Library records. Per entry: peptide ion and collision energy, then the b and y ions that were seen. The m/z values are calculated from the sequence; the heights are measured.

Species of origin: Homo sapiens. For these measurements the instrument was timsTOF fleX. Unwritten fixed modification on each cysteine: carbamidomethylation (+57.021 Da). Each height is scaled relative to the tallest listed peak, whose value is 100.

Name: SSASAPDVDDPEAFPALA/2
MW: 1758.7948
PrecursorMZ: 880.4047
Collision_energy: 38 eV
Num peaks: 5
715.326 100 b8
945.380 75 b10
1045.484 50 y10
1171.475 57 b12
1242.512 18 b13

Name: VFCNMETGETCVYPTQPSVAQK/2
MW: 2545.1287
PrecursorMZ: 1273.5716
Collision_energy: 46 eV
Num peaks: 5
939.370 16 b8
955.521 33 y9
1068.412 75 b9
1118.584 100 y10
1169.460 59 b10

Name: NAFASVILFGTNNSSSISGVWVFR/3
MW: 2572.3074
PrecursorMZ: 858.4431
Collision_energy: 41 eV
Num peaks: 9
491.225 64 b5
816.461 89 b8
850.457 24 y7
963.530 71 b9
963.541 73 y8
1020.551 100 b10
1050.573 91 y9
1085.568 24 y20^2+
1137.605 84 y10

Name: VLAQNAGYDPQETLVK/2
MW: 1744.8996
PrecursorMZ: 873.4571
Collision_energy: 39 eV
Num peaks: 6
817.420 23 b8
929.494 26 y8
932.447 28 b9
1092.557 100 y9
1149.579 65 y10
1220.616 86 y11

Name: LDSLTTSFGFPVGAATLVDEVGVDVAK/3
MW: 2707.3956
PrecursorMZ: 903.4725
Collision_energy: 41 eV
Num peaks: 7
820.449 36 y17^2+
865.430 29 b8
922.452 28 b9
931.473 81 y9
1030.542 100 y10
1069.520 19 b10
1143.626 24 y11

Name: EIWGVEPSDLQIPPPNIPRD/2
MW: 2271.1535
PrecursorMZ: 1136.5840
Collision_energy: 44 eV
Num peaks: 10
808.431 90 y7
811.398 100 b7
898.430 55 b8
905.484 100 y8
1013.457 25 b9
1018.568 65 y9
1126.542 62 b10
1146.627 58 y10
1254.600 92 b11
1374.738 58 y12

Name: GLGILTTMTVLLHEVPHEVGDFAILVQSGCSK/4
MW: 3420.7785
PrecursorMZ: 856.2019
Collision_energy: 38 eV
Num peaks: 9
666.288 100 y6
765.356 24 y7
878.440 69 y8
922.454 54 y17^2+
971.527 85 b18^2+
991.524 80 y9
1062.561 20 y10
1105.039 96 y20^2+
1216.138 46 b23^2+

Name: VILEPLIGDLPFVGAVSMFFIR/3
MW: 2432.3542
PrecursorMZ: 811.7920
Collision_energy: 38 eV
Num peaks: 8
800.412 39 y6
899.481 50 y7
950.556 100 b9
970.518 32 y8
990.045 26 y18^2+
1027.539 56 y9
1063.640 34 b10
1126.608 75 y10

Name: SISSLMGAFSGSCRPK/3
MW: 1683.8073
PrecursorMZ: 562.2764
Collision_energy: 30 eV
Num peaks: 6
469.729 100 y8^2+
791.383 9 y7
938.451 20 y8
1009.488 20 y9
1066.510 39 y10
1197.550 30 y11

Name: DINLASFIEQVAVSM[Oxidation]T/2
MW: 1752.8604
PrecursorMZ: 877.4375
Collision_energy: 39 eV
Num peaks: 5
874.467 82 b8
880.408 100 y8
993.492 52 y9
1003.509 66 b9
1131.568 50 b10